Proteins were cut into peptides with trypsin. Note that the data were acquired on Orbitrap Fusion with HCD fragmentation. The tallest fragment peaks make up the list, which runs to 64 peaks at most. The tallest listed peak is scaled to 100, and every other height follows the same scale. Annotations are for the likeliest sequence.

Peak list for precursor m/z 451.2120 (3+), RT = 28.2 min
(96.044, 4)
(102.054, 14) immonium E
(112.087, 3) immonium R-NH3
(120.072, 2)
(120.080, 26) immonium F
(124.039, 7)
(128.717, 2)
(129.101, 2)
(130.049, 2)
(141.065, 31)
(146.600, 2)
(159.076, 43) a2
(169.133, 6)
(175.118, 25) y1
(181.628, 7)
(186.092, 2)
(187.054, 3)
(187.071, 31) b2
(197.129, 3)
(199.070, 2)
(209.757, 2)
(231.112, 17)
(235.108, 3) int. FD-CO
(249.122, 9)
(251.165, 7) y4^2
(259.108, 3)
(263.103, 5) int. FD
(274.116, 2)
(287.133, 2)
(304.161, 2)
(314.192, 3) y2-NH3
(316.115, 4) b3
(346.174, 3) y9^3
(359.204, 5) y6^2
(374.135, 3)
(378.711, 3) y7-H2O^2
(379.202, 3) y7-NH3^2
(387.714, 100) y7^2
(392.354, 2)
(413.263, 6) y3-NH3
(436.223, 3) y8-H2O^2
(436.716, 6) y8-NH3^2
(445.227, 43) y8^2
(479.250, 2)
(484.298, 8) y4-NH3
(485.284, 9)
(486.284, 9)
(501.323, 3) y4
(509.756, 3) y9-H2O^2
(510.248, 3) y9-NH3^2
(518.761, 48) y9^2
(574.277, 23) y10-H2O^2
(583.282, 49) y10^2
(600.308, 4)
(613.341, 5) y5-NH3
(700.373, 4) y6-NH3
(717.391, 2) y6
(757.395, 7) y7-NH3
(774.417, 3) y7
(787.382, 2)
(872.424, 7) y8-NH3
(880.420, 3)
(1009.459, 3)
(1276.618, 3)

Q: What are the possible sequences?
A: GEEFDGSEAVRR
Conf.: 99%